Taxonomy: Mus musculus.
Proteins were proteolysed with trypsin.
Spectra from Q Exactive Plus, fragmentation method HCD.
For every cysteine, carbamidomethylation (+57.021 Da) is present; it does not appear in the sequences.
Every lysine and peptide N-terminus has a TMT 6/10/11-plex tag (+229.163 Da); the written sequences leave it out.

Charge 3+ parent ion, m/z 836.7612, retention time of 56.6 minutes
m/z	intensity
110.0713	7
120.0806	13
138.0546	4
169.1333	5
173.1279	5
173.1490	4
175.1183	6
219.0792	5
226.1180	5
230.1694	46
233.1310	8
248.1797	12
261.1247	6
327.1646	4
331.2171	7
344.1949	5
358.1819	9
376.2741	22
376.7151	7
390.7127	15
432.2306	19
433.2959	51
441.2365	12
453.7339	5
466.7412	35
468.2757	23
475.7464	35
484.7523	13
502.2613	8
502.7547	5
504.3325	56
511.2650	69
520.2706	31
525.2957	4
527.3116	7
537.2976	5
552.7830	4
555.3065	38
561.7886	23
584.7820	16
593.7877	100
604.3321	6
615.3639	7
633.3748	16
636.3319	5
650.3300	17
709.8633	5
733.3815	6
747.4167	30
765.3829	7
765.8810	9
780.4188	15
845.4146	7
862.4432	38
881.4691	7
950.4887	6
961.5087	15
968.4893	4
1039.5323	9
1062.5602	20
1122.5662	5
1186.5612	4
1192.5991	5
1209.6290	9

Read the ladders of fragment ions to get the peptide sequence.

The precursor sits at m/z 836.7612 with charge 3+, so the neutral mass is 2507.262 Da.

y series, C-terminal residue first, counted from water plus a proton (19.018):
y1 376.2741: +357.2563 = K(+229.16)
y2 433.2959: +57.0218 = G
y3 504.3325: +71.0366 = A
y4 633.3748: +129.0423 = E
y5 747.4167: +114.0419 = N
y6 862.4432: +115.0265 = D
y7 961.5087: +99.0655 = V
y8 1062.5602: +101.0515 = T
y9 1209.6290: +147.0688 = F
Step from the last y ion to MH+: 1298.64 = an unread stretch

b ladder from the N-terminus, baseline proton = 1.007:
b1 331.2171: +330.2098 = T with the terminal +229.16
b2 468.2757: +137.0586 = H
b3 555.3065: +87.0308 = S
b5 780.4188: +225.1123 = a gap, perhaps P + Q
b6 881.4691: +101.0503 = T
b7 968.4893: +87.0202 = S
b8 1039.5323: +71.0430 = A
b9 1186.5612: +147.0289 = M(+15.99)

Between the cleavages of b 1186.5612 and y 1209.6290, by the precursor mass: 113.09 = L/I

Sequence with mass gaps: THS(225.1123 Da)TSAM(ox)LFTVDNEAGK. Read L as L or I.

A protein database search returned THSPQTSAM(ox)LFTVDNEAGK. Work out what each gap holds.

PQ weighs 225.111, for the gap of 225.1123.
The whole peptide comes to 2507.273 Da, against 2507.262 measured.

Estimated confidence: near certain, 99%
Annotation: Imm-H 110.07; Imm-F 120.08; internal AM(ox) 219.08; internal PQ 226.12; tag ion 230.17; internal M(ox)L-CO 233.13; internal M(ox)L 261.12; internal PQT 327.16; b1 331.22; y1 376.27; b5(2+) 390.71; b6-H2O(2+) 432.23; y2 433.30; b6(2+) 441.24; b2 468.28; b7-H2O(2+) 475.75; b7(2+) 484.75; y3 504.33; b8-H2O(2+) 511.27; b8(2+) 520.27; a3 527.31; b3-H2O 537.30; b3 555.31; b9-H2O(2+) 584.78; b9(2+) 593.79; y4-H2O 615.36; y4 633.37; b10(2+) 650.33; y5 747.42; b12-H2O(2+) 765.38; b12-NH3(2+) 765.88; b5 780.42; y6-NH3 845.41; y6 862.44; b6 881.47; b7-H2O 950.49; y7 961.51; b7 968.49; b8 1039.53; y8 1062.56; b9-CH4SO 1122.57; b9 1186.56; y9-NH3 1192.60; y9 1209.63